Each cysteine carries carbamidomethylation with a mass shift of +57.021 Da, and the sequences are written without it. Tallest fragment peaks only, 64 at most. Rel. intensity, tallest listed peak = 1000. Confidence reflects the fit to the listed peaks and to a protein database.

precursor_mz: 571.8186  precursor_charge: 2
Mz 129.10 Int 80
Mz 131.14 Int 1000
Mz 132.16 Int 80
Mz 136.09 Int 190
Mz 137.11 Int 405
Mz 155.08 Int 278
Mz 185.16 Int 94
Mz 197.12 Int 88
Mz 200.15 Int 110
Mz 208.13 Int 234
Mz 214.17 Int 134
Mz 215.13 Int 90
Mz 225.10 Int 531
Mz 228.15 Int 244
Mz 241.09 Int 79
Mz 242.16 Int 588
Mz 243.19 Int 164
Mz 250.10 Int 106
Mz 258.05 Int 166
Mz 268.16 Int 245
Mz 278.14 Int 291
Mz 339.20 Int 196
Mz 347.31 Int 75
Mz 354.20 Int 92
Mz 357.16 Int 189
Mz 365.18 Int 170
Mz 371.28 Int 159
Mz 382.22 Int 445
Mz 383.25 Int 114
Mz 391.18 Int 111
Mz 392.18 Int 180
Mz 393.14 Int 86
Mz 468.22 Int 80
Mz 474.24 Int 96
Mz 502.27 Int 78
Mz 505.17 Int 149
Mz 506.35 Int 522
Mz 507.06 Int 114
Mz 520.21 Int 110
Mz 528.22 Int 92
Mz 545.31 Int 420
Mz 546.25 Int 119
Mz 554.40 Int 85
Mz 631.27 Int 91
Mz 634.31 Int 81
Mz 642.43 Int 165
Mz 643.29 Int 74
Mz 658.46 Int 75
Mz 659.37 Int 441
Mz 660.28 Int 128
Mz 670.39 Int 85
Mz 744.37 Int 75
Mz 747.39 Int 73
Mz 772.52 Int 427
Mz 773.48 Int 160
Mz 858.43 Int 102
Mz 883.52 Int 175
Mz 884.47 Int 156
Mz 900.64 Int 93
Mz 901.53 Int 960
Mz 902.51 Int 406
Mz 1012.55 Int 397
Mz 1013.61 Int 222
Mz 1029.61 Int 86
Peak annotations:
| m/z | ion |
|---|---|
| 155.08 | y1+ +K[Label:13C(6)15N(2)] |
| 268.16 | y2+ +L |
| 382.22 | y3+ +N |
| 545.31 | y4+ +Y |
| 659.37 | y5+ +N |
| 772.52 | y6+ +L |
| 901.53 | y7+ +E |
| 1029.61 | y8+ +Q |
| 242.16 | b2+ +LQ |
| 371.28 | b3+ +E |
| 137.11 | y1-H2O+ |
| 365.18 | y3-NH3+ |
| 883.52 | y7-H2O+ |
| 1012.55 | y8-NH3+ |
| 225.10 | b2-NH3+ |
| 354.20 | b3-NH3+ |
| 744.37 | b6-NH3+ |
| 858.43 | b7-NH3+ |
| 214.17 | a2+ |
| 136.09 | immonium Y |
| 383.25 | y3+ 13C |
| 546.25 | y4+ 13C |
| 660.28 | y5+ 13C |
| 773.48 | y6+ 13C |
| 902.51 | y7+ 13C |
| 1013.61 | y8-NH3+ 13C |
Interpretation: LQELNYNLK[Label:13C(6)15N(2)] (very strong)
Chemical formula: C45[13C]6H83N11[15N]2O16 | Theoretical neutral mass: 1141.6223 Da | Share of listed intensity explained: 56% | Bonds covered: 8 of 8 | Protein: Signal transducer and activator of transcription 1-alpha/beta (STAT1, P42224) | Position in protein: 351-359 | Species: Homo sapiens | Order not shown by the fragments: none

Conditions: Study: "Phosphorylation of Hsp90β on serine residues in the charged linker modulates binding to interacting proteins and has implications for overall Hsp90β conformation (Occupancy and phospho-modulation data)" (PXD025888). The sample analysed here came from Homo sapiens. Acquisition was done on Orbitrap Fusion. Expect fragment mass errors of up to 0.5 m/z.